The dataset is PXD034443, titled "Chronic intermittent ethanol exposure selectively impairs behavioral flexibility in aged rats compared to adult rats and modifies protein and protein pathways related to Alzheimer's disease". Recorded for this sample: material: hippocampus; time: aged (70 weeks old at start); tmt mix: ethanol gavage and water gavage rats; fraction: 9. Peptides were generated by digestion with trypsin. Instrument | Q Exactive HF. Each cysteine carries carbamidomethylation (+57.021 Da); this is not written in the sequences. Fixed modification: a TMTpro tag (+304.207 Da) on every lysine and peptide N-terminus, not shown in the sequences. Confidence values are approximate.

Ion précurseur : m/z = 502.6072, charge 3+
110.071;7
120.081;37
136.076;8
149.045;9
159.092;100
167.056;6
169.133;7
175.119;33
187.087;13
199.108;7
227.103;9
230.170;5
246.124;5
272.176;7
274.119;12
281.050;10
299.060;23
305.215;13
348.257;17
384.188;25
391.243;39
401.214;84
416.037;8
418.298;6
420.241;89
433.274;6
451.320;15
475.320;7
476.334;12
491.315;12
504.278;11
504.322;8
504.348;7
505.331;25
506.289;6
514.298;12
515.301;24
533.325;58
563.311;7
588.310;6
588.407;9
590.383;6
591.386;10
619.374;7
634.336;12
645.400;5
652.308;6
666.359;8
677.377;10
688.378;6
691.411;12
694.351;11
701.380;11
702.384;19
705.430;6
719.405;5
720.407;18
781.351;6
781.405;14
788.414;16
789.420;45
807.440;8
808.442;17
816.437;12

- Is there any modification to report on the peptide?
  No, none.

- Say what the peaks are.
  175.119 [y1] | 401.214 [y3] | 514.298 [y4] | 420.241 [b1] | 533.325 [b2] | 719.405 [b3] | 384.188 [y3-NH3] | 505.331 [a2] | 691.411 [a3] | 199.108 [internal PE-CO] | 227.103 [internal PE] | 246.124 [internal WS-CO] | 274.119 [internal WS] | 159.092 [imm. W] | 305.215 [cleaved tag]

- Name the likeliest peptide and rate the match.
  * DIWSWIPER - 0.99

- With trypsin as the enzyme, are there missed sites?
  No site was missed.

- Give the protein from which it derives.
  TBC1 domain family member 24 (Tbc1d24, A0A0G2K5B0), residues 352 to 360.